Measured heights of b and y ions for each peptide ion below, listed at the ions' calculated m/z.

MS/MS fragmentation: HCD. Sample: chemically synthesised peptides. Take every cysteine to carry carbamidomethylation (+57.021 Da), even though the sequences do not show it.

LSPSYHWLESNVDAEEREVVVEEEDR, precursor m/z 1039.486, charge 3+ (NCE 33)
- mz=175.119 int=95.65 (y1)
- mz=201.123 int=10.14 (b2)
- mz=290.146 int=43.48 (y2)
- mz=385.208 int=4.35 (b4)
- mz=419.188 int=17.40 (y3)
- mz=548.231 int=26.10 (y4)
- mz=630.315 int=11.60 (y10 2+)
- mz=677.274 int=11.60 (y5)
- mz=685.330 int=21.74 (b6)
- mz=694.836 int=30.44 (y11 2+)
- mz=776.342 int=17.40 (y6)
- mz=794.876 int=100.00 (y13 2+)
- mz=852.390 int=11.60 (y14 2+)
- mz=871.410 int=11.60 (b7)
- mz=875.411 int=13.05 (y7)
- mz=958.945 int=4.35 (y16 2+)
- mz=974.479 int=13.05 (y8)
- mz=984.494 int=5.80 (b8)
- mz=1002.461 int=62.30 (y17 2+)
- mz=1066.983 int=40.58 (y18 2+)
- mz=1103.521 int=8.70 (y9)
- mz=1113.536 int=4.35 (b9)
- mz=1123.525 int=73.93 (y19 2+)
- mz=1200.568 int=4.35 (b10)
- mz=1216.564 int=79.69 (y20 2+)
- mz=1285.114 int=20.29 (b22 2+)
- mz=1366.625 int=5.80 (y22 2+)
- mz=1458.668 int=4.35 (y24 2+)
- mz=1588.745 int=4.35 (y13)

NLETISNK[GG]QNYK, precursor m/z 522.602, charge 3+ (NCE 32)
- mz=147.113 int=38.99 (y1)
- mz=228.134 int=34.01 (b2)
- mz=310.176 int=27.00 (y2)
- mz=357.177 int=13.00 (b3)
- mz=397.711 int=10.00 (y5 2+)
- mz=424.219 int=34.01 (y3)
- mz=454.733 int=10.00 (y6 2+)
- mz=458.225 int=5.00 (b4)
- mz=498.249 int=35.01 (y7 2+)
- mz=552.278 int=42.99 (y4)
- mz=554.791 int=18.01 (y8 2+)
- mz=605.315 int=17.00 (y9 2+)
- mz=669.836 int=11.00 (y10 2+)
- mz=726.378 int=4.00 (y11 2+)
- mz=794.416 int=32.01 (y5)
- mz=908.458 int=28.00 (y6)
- mz=995.490 int=100.00 (y7)
- mz=1108.575 int=14.00 (y8)
- mz=1209.622 int=3.00 (y9)

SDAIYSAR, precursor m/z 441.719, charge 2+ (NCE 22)
- mz=175.119 int=1.00 (y1)
- mz=203.066 int=24.00 (b2)
- mz=246.156 int=2.00 (y2)
- mz=274.103 int=43.99 (b3)
- mz=305.171 int=2.00 (y5 2+)
- mz=333.188 int=13.00 (y3)
- mz=340.690 int=3.00 (y6 2+)
- mz=387.187 int=9.00 (b4)
- mz=496.251 int=100.00 (y4)
- mz=550.251 int=1.00 (b5)
- mz=609.336 int=28.00 (y5)
- mz=680.373 int=36.01 (y6)
- mz=795.400 int=3.00 (y7)

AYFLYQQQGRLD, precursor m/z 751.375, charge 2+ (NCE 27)
- mz=134.045 int=3.00 (y1)
- mz=235.108 int=68.02 (b2)
- mz=247.129 int=11.00 (y2)
- mz=382.176 int=100.00 (b3)
- mz=403.230 int=9.00 (y3)
- mz=460.251 int=37.99 (y4)
- mz=495.260 int=28.00 (b4)
- mz=504.249 int=7.00 (y8 2+)
- mz=588.310 int=27.00 (y5)
- mz=628.315 int=13.00 (b10 2+)
- mz=634.325 int=13.00 (y10 2+)
- mz=658.324 int=9.00 (b5)
- mz=716.369 int=38.99 (y6)
- mz=786.382 int=7.00 (b6)
- mz=844.427 int=52.00 (y7)
- mz=1007.490 int=95.02 (y8)
- mz=1120.575 int=35.01 (y9)
- mz=1267.643 int=18.99 (y10)

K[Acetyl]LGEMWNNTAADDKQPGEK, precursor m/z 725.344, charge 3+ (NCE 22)
- mz=284.197 int=16.00 (b2)
- mz=341.218 int=3.00 (b3)
- mz=343.695 int=2.00 (y6 2+)
- mz=430.230 int=5.00 (y4)
- mz=470.261 int=4.00 (b4)
- mz=529.759 int=1.00 (y10 2+)
- mz=601.301 int=1.00 (b5)
- mz=637.305 int=1.00 (y12 2+)
- mz=694.326 int=3.00 (y13 2+)
- mz=787.381 int=11.00 (b6)
- mz=801.410 int=1.00 (y7)
- mz=852.886 int=18.99 (y15 2+)
- mz=872.902 int=3.00 (b15 2+)
- mz=916.437 int=1.00 (y8)
- mz=917.407 int=6.00 (y16 2+)
- mz=945.918 int=100.00 (y17 2+)
- mz=987.474 int=3.00 (y9)
- mz=1002.460 int=9.00 (y18 2+)